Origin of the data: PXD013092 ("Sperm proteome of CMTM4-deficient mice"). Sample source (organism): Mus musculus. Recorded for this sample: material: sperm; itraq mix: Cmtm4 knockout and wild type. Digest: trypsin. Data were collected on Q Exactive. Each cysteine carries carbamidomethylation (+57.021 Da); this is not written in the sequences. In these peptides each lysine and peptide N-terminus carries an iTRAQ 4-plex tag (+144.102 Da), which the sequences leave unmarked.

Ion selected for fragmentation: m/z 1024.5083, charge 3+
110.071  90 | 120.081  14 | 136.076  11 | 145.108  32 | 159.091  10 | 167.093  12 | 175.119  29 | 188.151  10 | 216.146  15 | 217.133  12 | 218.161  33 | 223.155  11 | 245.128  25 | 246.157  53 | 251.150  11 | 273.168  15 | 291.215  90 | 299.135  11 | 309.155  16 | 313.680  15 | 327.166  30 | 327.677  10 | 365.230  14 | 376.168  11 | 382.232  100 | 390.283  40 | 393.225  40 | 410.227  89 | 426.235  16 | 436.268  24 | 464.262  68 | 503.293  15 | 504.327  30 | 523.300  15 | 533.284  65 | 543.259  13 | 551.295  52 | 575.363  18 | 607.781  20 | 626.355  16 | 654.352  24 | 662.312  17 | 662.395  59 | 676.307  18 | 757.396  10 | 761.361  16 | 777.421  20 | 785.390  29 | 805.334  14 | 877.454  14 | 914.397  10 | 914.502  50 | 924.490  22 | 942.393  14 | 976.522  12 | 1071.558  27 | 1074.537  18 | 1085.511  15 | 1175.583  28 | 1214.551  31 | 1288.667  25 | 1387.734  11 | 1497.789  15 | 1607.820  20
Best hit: AGHPFMWNEHLGYVLTCPSNLGTGLR
Probability correct: 99%
Modifications: only the fixed ones | Chemical formula: C135[13C]3H207N38[15N]O37S2 | Precursor mass error: +0.1 ppm | Share of listed intensity explained: 51% | Bond coverage: 17 of 25 | Source protein: Creatine kinase M-type (Ckm, P07310) | Location: 267-292 | Organism: Mus musculus | Residues the ladder does not order: P4-F5, W7-N8, P18-L21, G22-L25
Annotation: 382.232 = a3 | 110.071 = imm(H) | 410.227 = b3 | 914.502 = y9 | 145.108 = intact tag | 1214.551 = b9 | 785.390 = b6 | 175.119 = y1 | 1175.583 = y11 | 1288.667 = y12 | 245.128 = internal PF | 654.352 = b5 | 607.781 = b9^2 | 1607.820 = y15 | 676.307 = b10^2 | 1074.537 = y10 | 761.361 = b12^2 | 626.355 = a5 | 273.168 = b2 | 216.146 = b1 | 1085.511 = b8 | 503.293 = y5 | 805.334 = internal PFMWNE | 120.081 = imm(F) | 543.259 = b8^2 | 217.133 = internal PF-28 | 299.135 = internal PSN | 1387.734 = y13 | 136.076 = imm(Y) | 376.168 = internal PFM | 223.155 = internal HL-28 | 251.150 = internal HL | 757.396 = a6 | 159.091 = imm(W) | 188.151 = a1 | 327.677 = b5^2